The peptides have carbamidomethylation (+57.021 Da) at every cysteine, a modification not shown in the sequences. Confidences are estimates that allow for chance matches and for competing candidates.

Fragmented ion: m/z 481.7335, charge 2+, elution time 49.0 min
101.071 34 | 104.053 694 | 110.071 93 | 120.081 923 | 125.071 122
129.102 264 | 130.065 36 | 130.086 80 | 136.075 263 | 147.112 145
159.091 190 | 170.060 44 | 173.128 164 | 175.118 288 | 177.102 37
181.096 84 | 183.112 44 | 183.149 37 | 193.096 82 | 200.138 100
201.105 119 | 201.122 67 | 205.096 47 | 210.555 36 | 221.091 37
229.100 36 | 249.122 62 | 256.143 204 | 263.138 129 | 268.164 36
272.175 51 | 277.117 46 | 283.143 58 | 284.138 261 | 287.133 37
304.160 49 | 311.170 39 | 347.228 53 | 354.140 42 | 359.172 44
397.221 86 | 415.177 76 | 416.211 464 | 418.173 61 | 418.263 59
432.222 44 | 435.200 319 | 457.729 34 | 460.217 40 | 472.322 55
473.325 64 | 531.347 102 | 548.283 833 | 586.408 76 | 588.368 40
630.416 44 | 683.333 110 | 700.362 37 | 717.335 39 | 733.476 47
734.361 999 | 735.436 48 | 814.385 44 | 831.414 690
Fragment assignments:
- 175.118: y1
- 304.160: y2
- 435.200: y3
- 548.283: y4
- 734.361: y5
- 831.414: y6
- 416.211: y6++
- 229.100: b2
- 415.177: b3
- 287.133: y2-NH3
- 418.173: y3-NH3
- 717.335: y5-NH3
- 359.172: y5-NH3++
- 814.385: y6-NH3
- 201.105: a2
- 256.143: int(PW-CO)
- 284.138: int(PW)
- 397.221: int(PWL)
- 104.053: M immonium
- 159.091: W immonium
ID: MPWLMER [0.99]
Modifications: none
Elemental formula: C43H67N11O10S2
Monoisotopic mass: 961.4514 Da
Bonds covered: 6 of 6
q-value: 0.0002
Source protein: Radial spoke head protein 3 homolog (LOC116304404, A0A6P8ISN2)
Residues: 291-297
Residues the ladder does not order: none

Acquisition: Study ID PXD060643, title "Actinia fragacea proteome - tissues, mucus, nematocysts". The sample was prepared from Actinia fragacea. Recorded for this sample: extract: SDT buffer protein extract, trypsin digest. Proteolysis: trypsin. Measured on Q Exactive HF.